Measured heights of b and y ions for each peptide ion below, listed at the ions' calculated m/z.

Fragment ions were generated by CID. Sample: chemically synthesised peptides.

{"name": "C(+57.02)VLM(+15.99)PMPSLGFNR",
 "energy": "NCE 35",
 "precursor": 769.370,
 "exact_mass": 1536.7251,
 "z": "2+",
 "peak_list": {"260.106": [6, "b2"], "289.162": [1, "y2"], "347.188": [1, "y6^2"], "373.190": [14, "b3"], "436.230": [2, "y3"], "461.234": [1, "y8^2"], "493.252": [7, "y4"], "509.761": [2, "y9^2"], "520.226": [32, "b4"], "583.278": [9, "y10^2"], "606.336": [4, "y5"], "617.279": [2, "b5"], "639.820": [12, "y11^2"], "689.354": [2, "y12^2"], "693.368": [3, "y6"], "748.319": [22, "b6"], "790.421": [32, "y7"], "845.372": [1, "b7"], "921.461": [4, "y8"], "932.404": [2, "b8"], "1018.514": [100, "y9"], "1045.488": [5, "b9"], "1102.509": [2, "b10"], "1165.549": [19, "y10"], "1249.578": [2, "b11"], "1278.633": [7, "y11"], "1363.621": [3, "b12"]}}

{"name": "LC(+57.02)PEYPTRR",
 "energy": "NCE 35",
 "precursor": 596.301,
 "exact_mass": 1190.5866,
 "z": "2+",
 "peak_list": {"175.119": [4, "y1"], "265.164": [1, "y4^2"], "274.122": [14, "b2"], "331.220": [1, "y2"], "346.696": [28, "y5^2"], "371.175": [1, "b3"], "432.268": [1, "y3"], "459.743": [100, "y7^2"], "500.217": [5, "b4"], "509.245": [1, "b8^2"], "529.320": [14, "y4"], "539.759": [20, "y8^2"], "663.281": [2, "b5"], "692.384": [20, "y5"], "760.333": [1, "b6"], "821.426": [2, "y6"], "861.381": [1, "b7"], "918.479": [24, "y7"], "1017.482": [14, "b8"], "1078.510": [1, "y8"]}}

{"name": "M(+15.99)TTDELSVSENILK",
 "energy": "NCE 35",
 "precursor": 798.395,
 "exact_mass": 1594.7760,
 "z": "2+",
 "peak_list": {"249.090": [7, "b2"], "260.197": [5, "y2"], "350.138": [1, "b3"], "373.281": [4, "y3"], "445.253": [1, "y8^2"], "465.165": [5, "b4"], "487.324": [17, "y4"], "501.795": [1, "y9^2"], "566.316": [2, "y10^2"], "594.208": [17, "b5"], "616.366": [15, "y5"], "623.830": [1, "y11^2"], "703.398": [100, "y6"], "707.292": [22, "b6"], "724.878": [1, "y13^2"], "802.467": [2, "y7"], "889.499": [96, "y8"], "893.392": [21, "b8"], "980.424": [5, "b9"], "1002.583": [39, "y9"], "1109.467": [5, "b10"], "1131.626": [15, "y10"], "1223.510": [4, "b11"], "1246.652": [18, "y11"], "1336.594": [16, "b12"], "1347.700": [16, "y12"], "1448.748": [3, "y13"], "1449.678": [13, "b13"]}}

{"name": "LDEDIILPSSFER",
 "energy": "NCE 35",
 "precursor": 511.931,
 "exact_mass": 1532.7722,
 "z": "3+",
 "peak_list": {"175.119": [1, "y1"], "226.119": [1, "y3^2"], "229.118": [9, "b2"], "304.162": [1, "y2"], "358.161": [5, "b3"], "361.677": [32, "y6^2"], "418.219": [27, "y7^2"], "451.230": [3, "y3"], "473.188": [8, "b4"], "474.761": [5, "y8^2"], "531.303": [5, "y9^2"], "538.262": [2, "y4"], "586.272": [22, "b5"], "588.817": [8, "y10^2"], "625.294": [2, "y5"], "699.356": [100, "b6"], "710.851": [7, "y12^2"], "722.347": [37, "y6"], "812.440": [57, "b7"], "835.431": [4, "y7"], "909.493": [1, "b8"], "948.515": [1, "y8"]}}

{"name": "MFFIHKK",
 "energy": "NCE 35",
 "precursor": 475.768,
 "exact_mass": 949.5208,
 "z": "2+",
 "peak_list": {"147.113": [4, "y1"], "263.179": [1, "y4^2"], "275.208": [7, "y2"], "279.116": [27, "b2"], "336.713": [9, "y5^2"], "402.715": [1, "b6^2"], "410.247": [23, "y6^2"], "412.267": [17, "y3"], "426.185": [18, "b3"], "525.351": [22, "y4"], "539.269": [2, "b4"], "672.419": [100, "y5"], "676.328": [12, "b5"], "804.423": [21, "b6"], "819.488": [26, "y6"]}}

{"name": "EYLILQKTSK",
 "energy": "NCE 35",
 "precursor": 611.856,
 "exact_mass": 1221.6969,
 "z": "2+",
 "peak_list": {"234.145": [4, "y2"], "293.113": [22, "b2"], "296.177": [1, "y5^2"], "335.193": [12, "y3"], "352.719": [2, "y6^2"], "406.197": [25, "b3"], "409.261": [8, "y7^2"], "444.763": [1, "b7^2"], "463.287": [14, "y4"], "465.803": [30, "y8^2"], "495.287": [2, "b8^2"], "519.281": [11, "b4"], "538.803": [2, "b9^2"], "547.334": [15, "y9^2"], "591.346": [28, "y5"], "632.365": [4, "b5"], "704.430": [100, "y6"], "760.424": [4, "b6"], "817.514": [55, "y7"], "888.519": [2, "b7"], "930.598": [27, "y8"], "989.567": [6, "b8"], "1076.599": [5, "b9"], "1093.662": [1, "y9"]}}